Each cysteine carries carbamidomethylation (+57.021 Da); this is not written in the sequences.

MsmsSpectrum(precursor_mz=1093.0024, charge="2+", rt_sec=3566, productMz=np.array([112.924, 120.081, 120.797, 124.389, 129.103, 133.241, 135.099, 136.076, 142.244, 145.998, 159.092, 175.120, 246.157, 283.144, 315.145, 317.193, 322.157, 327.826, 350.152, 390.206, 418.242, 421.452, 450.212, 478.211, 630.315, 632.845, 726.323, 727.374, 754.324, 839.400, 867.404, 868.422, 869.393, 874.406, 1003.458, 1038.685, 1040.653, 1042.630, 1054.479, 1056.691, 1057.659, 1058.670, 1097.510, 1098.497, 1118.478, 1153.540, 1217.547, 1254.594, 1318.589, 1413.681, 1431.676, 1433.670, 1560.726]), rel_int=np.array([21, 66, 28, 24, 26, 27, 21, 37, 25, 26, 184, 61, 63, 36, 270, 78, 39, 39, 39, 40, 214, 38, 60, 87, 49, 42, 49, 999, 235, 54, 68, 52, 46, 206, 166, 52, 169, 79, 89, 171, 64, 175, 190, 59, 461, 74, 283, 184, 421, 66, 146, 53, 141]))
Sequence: GAWYFEITVDEM[Oxidation]PPDTAAR - high
Bond coverage: 15 of 18
Peak labels: 727.374 y7; 1118.478 y10; 1318.589 y12; 1217.547 y11; 315.145 b3; 754.324 b6; 418.242 y4; 874.406 y8; 159.092 imm. W; 1254.594 y12-CH4SO; 1003.458 y9; 1431.676 y13; 1560.726 y14; 1054.479 y10-CH4SO; 478.211 b4; 317.193 y3; 867.404 b7; 1413.681 y13-H2O; 120.081 imm. F; 246.157 y2; 175.120 y1; 450.212 a4; 726.323 a6; 630.315 y6; 322.157 int(WY-CO); 350.152 int(WY); 136.076 imm. Y

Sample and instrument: Sample from Homo sapiens. Enzyme used for proteolysis: trypsin. Fragment ions were generated by HCD.